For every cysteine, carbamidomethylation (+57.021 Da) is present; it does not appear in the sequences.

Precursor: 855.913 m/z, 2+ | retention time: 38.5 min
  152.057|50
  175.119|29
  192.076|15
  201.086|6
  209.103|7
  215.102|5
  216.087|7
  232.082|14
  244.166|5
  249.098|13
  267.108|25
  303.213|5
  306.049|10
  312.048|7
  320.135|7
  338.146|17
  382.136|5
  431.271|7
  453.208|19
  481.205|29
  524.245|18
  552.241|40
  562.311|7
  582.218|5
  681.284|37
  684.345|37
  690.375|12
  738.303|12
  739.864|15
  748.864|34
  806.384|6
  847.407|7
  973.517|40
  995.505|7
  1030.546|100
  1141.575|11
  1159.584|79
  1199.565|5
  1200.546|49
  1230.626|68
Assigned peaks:
- 175.119: y1 +R
- 303.213: y2 +K
- 431.271: y3 +Q
- 562.311: y4 +M
- 690.375: y5 +Q
- 973.517: y8 +PSV
- 1030.546: y9 +G
- 1159.584: y10 +E
- 1230.626: y11 +A
- 684.345: y12^2 +H
- 748.864: y13^2 +E
- 806.384: y14^2 +D
- 215.102: b2 +VD
- 481.205: b4 +EH
- 552.241: b5 +A
- 681.284: b6 +E
- 738.303: b7 +G
- 1141.575: y10-H2O
- 739.864: y13-H2O^2
- 453.208: a4
- 524.245: a5
- 847.407: precursor-NH3^2
- 201.086: AE internal
- 209.103: HA internal
- 249.098: EH-H2O internal
- 267.108: EH internal
- 320.135: EHA-H2O internal
- 338.146: EHA internal
- 382.136: DEH internal
Ranked matches:
* VDEHAEGPSVQMQKR (0.99)
Modified residues: none
Formula: C70H115N23O25S
Calculated mass: 1709.8155 Da
Share of listed intensity explained: 80%
Backbone bonds with an ion: 12 of 14
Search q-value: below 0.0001
Residues the ladder does not order: P8-V10

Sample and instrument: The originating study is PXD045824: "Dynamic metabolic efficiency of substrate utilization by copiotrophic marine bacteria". The study's record names Alteromonas macleodii and Ruegeria pomeroyi DSS-3. The sample: strain: DSS-3; material: cells; medium: glucose + acetate. For digestion, trypsin was used. Instrument of acquisition: Orbitrap Fusion.